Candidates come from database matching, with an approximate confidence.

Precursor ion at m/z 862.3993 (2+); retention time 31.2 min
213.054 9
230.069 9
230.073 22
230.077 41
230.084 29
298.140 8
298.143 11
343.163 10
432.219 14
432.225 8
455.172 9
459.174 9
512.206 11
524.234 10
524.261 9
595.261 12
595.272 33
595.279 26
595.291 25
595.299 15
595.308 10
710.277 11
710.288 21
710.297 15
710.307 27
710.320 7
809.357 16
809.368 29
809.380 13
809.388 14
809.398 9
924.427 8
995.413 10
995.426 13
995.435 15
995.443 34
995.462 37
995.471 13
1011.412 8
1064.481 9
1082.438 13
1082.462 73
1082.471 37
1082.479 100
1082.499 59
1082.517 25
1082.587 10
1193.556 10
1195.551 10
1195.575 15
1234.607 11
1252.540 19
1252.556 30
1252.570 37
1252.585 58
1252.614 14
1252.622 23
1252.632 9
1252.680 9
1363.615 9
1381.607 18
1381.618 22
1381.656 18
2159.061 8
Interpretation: DNLEGLSWVDYGERA
Posterior probability: 0.99
Also possible: none found
Formula: C75H110N20O27 | Calculated mass: 1722.7849 Da | Intensity explained: 32% | Bond coverage: 10 of 14 | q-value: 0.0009 | Protein: Solute carrier family 12 member 4 (SLC12A4, Q9UP95) | Protein positions: 18-32 | Organism: Homo sapiens
Annotation:
213.054 9 b2-NH3
230.069 9 ?
230.073 22 ?
230.077 41 b2
230.084 29 ?
298.140 8 ?
298.143 11 ?
343.163 10 b3
432.219 14 y4
432.225 8 ?
455.172 9 b4-NH3
459.174 9 ?
512.206 11 b5-NH3
524.234 10 ?
524.261 9 ?
595.261 12 ?
595.272 33 ?
595.279 26 y5
595.291 25 ?
595.299 15 ?
595.308 10 ?
710.277 11 ?
710.288 21 ?
710.297 15 ?
710.307 27 y6
710.320 7 ?
809.357 16 ?
809.368 29 b14-NH3++
809.380 13 y7
809.388 14 ?
809.398 9 ?
924.427 8 ?
995.413 10 ?
995.426 13 ?
995.435 15 ?
995.443 34 ?
995.462 37 y8
995.471 13 ?
1011.412 8 ?
1064.481 9 y9-H2O
1082.438 13 ?
1082.462 73 ?
1082.471 37 ?
1082.479 100 ?
1082.499 59 y9
1082.517 25 ?
1082.587 10 ?
1193.556 10 ?
1195.551 10 ?
1195.575 15 y10
1234.607 11 y11-H2O
1252.540 19 ?
1252.556 30 ?
1252.570 37 ?
1252.585 58 y11
1252.614 14 ?
1252.622 23 ?
1252.632 9 ?
1252.680 9 ?
1363.615 9 y12-H2O
1381.607 18 ?
1381.618 22 ?
1381.656 18 y12
2159.061 8 ?

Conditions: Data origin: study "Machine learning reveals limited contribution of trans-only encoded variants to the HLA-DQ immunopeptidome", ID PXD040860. The material is from Homo sapiens. Experimental condition: run type: fraction series; strain: IHW09084; material: HLA-homozygous B lymphoblastoid cells; medium: RPMI with 15% fetal bovine serum and sodium pyruvate; extract: HLA-DQ-bound peptides (SPVL3 antibody affinity eluate); fraction: RP-HPLC fraction 23. No protease was used to prepare these peptides. Spectra were acquired on TripleTOF 5600.